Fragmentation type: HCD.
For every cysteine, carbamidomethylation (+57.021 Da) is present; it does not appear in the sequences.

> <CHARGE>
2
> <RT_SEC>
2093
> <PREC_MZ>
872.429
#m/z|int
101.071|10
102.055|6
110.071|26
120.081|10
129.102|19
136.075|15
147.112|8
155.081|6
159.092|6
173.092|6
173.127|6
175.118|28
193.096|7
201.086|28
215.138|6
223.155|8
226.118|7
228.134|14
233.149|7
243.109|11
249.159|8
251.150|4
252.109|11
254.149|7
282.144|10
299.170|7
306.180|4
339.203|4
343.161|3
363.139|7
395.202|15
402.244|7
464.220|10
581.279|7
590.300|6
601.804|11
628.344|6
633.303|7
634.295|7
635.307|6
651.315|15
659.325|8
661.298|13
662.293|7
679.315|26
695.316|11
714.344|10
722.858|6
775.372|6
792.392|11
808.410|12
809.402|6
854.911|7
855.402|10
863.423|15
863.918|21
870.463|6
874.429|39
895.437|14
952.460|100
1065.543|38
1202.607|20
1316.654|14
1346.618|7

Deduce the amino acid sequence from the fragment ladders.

Precursor at m/z 872.429 and 2+, hence neutral mass 1742.843 Da.

Starting from water plus a proton (19.018), the y series reads from the C-terminus:
y1 175.118: +156.100 = R
y3 395.202: +220.084 = a gap that could be G + Y
y4 581.279: +186.077 = W
y5 695.316: +114.037 = N
y6 808.410: +113.094 = L/I
y7 895.437: +87.027 = S
y8 952.460: +57.023 = G
y9 1065.543: +113.083 = L/I
y10 1202.607: +137.064 = H
y11 1316.654: +114.047 = N
From the final y ion to the full peptide (MH+): 427.20 = residues not identified by this step

From a start of one proton (1.007), the b ions read from the N-terminal end:
b2 201.086: +200.079 = a gap that could be A + E
b? 679.315: +478.229 = residues not identified by this step
b? 792.392: +113.077 = L/I

Across the two ladders, b 201.086 to the complement of y 1316.654: 227.12 = a gap that could be L/I + N, or Q + V

Reading, N- to C-terminus: [200.079][227.12]NHLGSLNW[220.084]R (unresolved stretches are given as masses). I and L are not distinguished.

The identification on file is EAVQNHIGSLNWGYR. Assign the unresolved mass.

- EA: calculated 200.080, observed 200.079
- VQ: calculated 227.127, observed 227.12
- GY: calculated 220.085, observed 220.084
The peptide's calculated mass is 1742.849 Da.

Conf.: 0.99
Annotation: immonium Q 101.071 | a1 102.055 | immonium H 110.071 | immonium Y 136.075 | immonium W 159.092 | a2 173.092 | y1 175.118 | b2 201.086 | internal HI-CO 223.155 | internal VQ 228.134 | internal QN 243.109 | internal HI 251.150 | internal NH 252.109 | b3-H2O 282.144 | internal AVQ 299.170 | y3 395.202 | y4 581.279 | y10^2 601.804 | a6 651.315 | b6-H2O 661.298 | b6-NH3 662.293 | b6 679.315 | y5 695.316 | y12-NH3^2 714.344 | y12^2 722.858 | b7-NH3 775.372 | b7 792.392 | y6 808.410 | precursor-H2O^2 863.423 | precursor-NH3^2 863.918 | y7 895.437 | y8 952.460 | y9 1065.543 | y10 1202.607 | y11 1316.654